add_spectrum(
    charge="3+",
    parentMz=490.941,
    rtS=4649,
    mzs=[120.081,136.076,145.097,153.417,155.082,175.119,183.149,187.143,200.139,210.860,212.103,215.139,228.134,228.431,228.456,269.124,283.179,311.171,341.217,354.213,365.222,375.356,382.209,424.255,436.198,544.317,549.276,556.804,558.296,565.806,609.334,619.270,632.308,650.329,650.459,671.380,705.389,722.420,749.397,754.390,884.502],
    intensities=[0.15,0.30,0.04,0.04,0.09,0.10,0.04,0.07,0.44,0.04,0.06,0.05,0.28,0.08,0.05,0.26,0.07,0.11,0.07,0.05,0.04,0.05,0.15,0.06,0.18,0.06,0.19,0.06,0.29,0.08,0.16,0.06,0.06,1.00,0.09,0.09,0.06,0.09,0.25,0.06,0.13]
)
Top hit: NILPGNLVTLTC[Carbamidomethyl]R
ID confidence: 0.99
Mods: carbamidomethylation on C12; Monoisotopic mass: 1469.8024 Da; Intensity explained: 63%; Bonds covered: 8 of 12; Source protein: Sialic acid binding Ig like lectin 1 (Siglec1, A0ABK0M248); Protein's organism: Rattus norvegicus; Observed mass: 1469.801 Da; Stretches of unproven order: N1-I2, P4-N6, T11-C12
Peak labels: 155.082 -> internal PG; 175.119 -> y1+; 187.143 -> internal TL-CO; 200.139 -> a2+; 215.139 -> internal TL; 228.134 -> b2+; 269.124 -> internal PGN; 341.217 -> b3+; 382.209 -> internal LPGN; 436.198 -> y3+; 549.276 -> y4+; 565.806 -> y10++; 609.334 -> b6+; 650.329 -> y5+; 705.389 -> b7-NH3+; 722.420 -> b7+; 749.397 -> y6+

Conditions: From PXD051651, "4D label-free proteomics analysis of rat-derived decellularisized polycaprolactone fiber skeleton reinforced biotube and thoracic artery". Sample source (organism): Rattus norvegicus. Sample details: material: decellularized polycaprolactone fiber reinforced biotube. Proteolysis was carried out with trypsin. Measured on Orbitrap Fusion (HCD).